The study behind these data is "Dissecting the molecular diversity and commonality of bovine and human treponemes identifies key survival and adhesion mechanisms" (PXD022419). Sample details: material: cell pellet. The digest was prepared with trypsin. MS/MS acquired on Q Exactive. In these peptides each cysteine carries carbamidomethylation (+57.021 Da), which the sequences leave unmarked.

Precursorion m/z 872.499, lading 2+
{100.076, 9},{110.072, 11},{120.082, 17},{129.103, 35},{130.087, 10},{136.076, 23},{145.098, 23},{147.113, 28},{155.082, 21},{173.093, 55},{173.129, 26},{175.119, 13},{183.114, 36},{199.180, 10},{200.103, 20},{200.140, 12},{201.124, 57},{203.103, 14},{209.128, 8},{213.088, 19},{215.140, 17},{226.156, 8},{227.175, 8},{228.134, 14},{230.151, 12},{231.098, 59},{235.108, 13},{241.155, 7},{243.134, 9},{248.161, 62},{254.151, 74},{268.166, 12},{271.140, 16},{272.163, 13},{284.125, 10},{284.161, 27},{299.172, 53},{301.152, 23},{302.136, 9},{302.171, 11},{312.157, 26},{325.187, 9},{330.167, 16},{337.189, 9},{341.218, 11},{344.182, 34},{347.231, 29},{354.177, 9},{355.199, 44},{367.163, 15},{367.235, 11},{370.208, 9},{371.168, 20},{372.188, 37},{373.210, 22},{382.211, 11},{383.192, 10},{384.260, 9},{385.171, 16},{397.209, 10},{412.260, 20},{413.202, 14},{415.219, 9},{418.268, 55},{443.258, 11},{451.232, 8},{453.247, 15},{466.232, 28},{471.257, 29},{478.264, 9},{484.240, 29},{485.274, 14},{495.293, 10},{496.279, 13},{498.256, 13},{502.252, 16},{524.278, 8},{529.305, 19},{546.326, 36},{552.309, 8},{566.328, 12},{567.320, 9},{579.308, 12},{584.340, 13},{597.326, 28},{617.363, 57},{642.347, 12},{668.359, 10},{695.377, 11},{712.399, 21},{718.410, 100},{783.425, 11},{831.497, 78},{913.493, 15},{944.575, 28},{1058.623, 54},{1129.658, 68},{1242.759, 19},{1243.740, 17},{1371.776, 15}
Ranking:
1) ATVTELANLITAQAVTK	0.99
Modified residues: none
Molecular formula: C76H134N20O26
Theoretical neutral mass: 1742.9778 Da
Bond coverage: 15 of 16
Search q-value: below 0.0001
Measured neutral mass: 1742.983 Da
Stretches of unproven order: A1-T2
Peaks accounted for: 718.41 (y7), 831.50 (y8), 254.15 (b3-H2O), 1129.66 (y11), 248.16 (y2), 231.10 (internal-TE), 201.12 (internal-TV), 617.36 (y6), 418.27 (y4), 173.09 (b2), 1058.62 (y10), 299.17 (internal-LAN), 355.20 (b4-H2O), 372.19 (internal-TAQA), 546.33 (y5), 183.11 (internal-TV-H2O), 129.10 (y1-H2O), 344.18 (internal-TEL), 347.23 (y3), 484.24 (b5-H2O), 944.58 (y9), 597.33 (b6-H2O), 147.11 (y1), 284.16 (internal-TVT-H2O), 173.13 (internal-TV-CO), 312.16 (internal-VTE-H2O), 145.10 (a2), 301.15 (internal-TAQ), 373.21 (b4), 155.08 (b2-H2O), 200.10 (internal-AQ), 412.26 (internal-LANL), 529.31 (y5-NH3), 213.09 (internal-TE-H2O), 215.14 (internal-IT), 271.14 (internal-AQA), 502.25 (b5), 330.17 (internal-VTE), 1371.78 (y13), 913.49 (b9), 203.10 (internal-TE-CO), 228.13 (internal-NL), 272.16 (b3), 200.14 (internal-NL-CO), 230.15 (y2-H2O), 341.22 (internal-NLI), 302.17 (internal-TVT), 668.36 (b7-H2O), 130.09 (y1-NH3), 199.18 (internal-LI-CO), 370.21 (internal-AQAV), 415.22 (internal-TELA), 243.13 (internal-EL), 227.18 (internal-LI)